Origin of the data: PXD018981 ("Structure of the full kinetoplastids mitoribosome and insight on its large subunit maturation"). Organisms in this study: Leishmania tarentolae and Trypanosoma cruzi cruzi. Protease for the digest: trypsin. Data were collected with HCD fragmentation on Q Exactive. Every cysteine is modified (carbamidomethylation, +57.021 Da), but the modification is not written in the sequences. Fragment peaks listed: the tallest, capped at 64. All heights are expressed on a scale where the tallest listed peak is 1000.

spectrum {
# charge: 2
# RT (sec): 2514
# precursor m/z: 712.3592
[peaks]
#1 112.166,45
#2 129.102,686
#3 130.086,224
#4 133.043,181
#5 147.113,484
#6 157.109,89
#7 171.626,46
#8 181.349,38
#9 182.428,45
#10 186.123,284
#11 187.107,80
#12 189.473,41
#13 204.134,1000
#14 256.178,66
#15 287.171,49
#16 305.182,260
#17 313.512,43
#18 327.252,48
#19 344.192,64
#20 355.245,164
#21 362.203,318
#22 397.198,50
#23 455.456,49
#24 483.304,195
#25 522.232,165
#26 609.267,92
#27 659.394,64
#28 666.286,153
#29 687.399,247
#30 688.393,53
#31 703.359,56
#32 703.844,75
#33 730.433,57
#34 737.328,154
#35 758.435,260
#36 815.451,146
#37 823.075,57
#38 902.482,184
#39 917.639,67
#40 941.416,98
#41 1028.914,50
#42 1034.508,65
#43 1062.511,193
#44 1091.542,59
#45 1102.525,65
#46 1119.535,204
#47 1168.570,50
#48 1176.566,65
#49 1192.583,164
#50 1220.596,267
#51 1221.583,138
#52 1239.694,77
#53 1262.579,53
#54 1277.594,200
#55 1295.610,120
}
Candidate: RVVQGFAGSCGTGK 0.99
Mods: only the fixed ones
Precursor mass error: +0.0 ppm
Protein's organism: Leishmania tarentolae
Precursor neutral mass: 1422.704 Da
Stretches of unproven order: R1-V2, G5-F6
What each peak is:
y1 +K: 147.11
y2 +G: 204.13
y3 +T: 305.18
y4 +G: 362.20
y5 +C: 522.23
y6 +S: 609.27
y7 +G: 666.29
y8 +A: 737.33
y10 +GF: 941.42
b2 +RV: 256.18
b3 +V: 355.25
b4 +Q: 483.30
b6 +GF: 687.40
b7 +A: 758.44
b8 +G: 815.45
b9 +S: 902.48
b10 +C: 1062.51
b11 +G: 1119.54
b12 +T: 1220.60
b13 +G: 1277.59
y1-H2O: 129.10
y1-NH3: 130.09
y2-H2O: 186.12
y2-NH3: 187.11
y3-H2O: 287.17
y4-H2O: 344.19
b11-NH3: 1102.53
a3: 327.25
a6: 659.39
a7: 730.43
a11: 1091.54
a12: 1192.58
precursor-H2O(2+): 703.36
precursor-NH3(2+): 703.84
imm(C(cam)): 133.04